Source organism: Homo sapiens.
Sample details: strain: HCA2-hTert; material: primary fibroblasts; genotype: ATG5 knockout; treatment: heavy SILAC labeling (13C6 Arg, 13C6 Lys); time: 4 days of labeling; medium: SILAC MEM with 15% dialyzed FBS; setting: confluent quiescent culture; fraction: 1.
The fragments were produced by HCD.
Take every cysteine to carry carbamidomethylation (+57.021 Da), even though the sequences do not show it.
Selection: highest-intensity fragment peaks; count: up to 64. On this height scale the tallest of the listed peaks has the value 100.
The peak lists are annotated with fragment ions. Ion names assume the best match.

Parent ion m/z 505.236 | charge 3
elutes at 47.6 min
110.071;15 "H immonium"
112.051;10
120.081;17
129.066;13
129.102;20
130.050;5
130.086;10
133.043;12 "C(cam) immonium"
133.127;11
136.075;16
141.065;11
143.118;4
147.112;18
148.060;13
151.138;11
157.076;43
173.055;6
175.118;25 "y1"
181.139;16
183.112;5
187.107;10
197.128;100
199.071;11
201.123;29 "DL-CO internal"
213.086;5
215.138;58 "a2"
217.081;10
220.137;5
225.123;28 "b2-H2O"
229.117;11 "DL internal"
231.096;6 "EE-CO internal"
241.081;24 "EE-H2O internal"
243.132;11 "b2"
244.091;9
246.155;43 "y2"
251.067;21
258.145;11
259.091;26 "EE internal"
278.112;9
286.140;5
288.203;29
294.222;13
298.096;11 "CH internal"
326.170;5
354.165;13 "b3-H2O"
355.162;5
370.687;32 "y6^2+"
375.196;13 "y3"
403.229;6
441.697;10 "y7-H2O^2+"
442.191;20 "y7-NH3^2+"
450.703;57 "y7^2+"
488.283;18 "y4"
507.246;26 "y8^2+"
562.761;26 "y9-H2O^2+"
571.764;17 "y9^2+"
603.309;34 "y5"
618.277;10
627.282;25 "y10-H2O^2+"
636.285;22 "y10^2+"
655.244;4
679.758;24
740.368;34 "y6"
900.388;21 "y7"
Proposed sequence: ELEEICHDLEAR (confidence 0.99)
PTMs: only the fixed ones
Bond coverage: 10 of 11
Source protein: Myosin-9 (MYH9, P35579)
Protein positions: 912-923
Protein's organism: Homo sapiens
Precursor neutral mass: 1512.686 Da
Order taken from the database: E1-L2